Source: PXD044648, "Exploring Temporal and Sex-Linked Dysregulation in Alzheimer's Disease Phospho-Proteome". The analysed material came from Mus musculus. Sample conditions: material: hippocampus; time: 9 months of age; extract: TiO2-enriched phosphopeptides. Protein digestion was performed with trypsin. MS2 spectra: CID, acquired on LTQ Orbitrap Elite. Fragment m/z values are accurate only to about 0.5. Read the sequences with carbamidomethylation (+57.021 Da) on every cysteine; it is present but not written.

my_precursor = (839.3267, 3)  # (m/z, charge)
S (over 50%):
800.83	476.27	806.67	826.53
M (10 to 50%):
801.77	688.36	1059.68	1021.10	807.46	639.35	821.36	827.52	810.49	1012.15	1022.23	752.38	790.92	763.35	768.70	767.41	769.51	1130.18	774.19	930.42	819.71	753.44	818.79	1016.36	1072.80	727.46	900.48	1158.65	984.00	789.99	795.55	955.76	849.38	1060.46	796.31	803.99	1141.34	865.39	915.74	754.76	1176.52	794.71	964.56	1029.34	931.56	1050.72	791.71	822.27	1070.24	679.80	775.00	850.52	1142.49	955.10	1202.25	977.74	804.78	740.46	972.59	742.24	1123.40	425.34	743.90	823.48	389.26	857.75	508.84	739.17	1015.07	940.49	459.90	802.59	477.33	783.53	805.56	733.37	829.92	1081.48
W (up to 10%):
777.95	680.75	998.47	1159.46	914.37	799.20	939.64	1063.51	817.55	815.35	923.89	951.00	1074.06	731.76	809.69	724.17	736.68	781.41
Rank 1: [Acetyl]-ASGDDS[Phospho]PIFEDDES[Phospho]PLYSLEK
Match confidence: 90%
Alternative assignments: [Acetyl]-AS[Phospho]GDDSPIFEDDES[Phospho]PLYSLEK (prob. 10%)
PTMs: acetylation on the N-terminus, phosphorylation on S6 and phosphorylation on S14
Mass error: -0.9 ppm
Share of listed intensity explained: 29%
Bonds covered: 11 of 20
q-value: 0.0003
Protein match: Fas apoptotic inhibitory molecule 1 (Faim, D3Z3C1)
Order not fixed by the main ion series: S6-I8, F9-E10, D11-S14, L19-K21
Explained peaks, assuming the first: y(3) at 389.26 | y(4) at 476.27 | y(4) isotope at 477.33 | y(5) at 639.35 | y(11)++ at 688.36 | y(6) at 752.38 | precursor-H3PO4+++ at 806.67 | y(13)++ at 826.53 | y(7) at 849.38 | y(7) isotope at 850.52 | b(8) at 865.39 | b(9)-H3PO4 at 914.37 | y(8)-H2O at 998.47 | b(17)-H2O++ at 1012.15 | y(16)++ at 1015.07 | b(17)++ at 1021.10 | y(18)++ at 1130.18 | b(10) at 1141.34 | b(10) isotope at 1142.49 | y(19)++ at 1158.65 | y(20)++ at 1202.25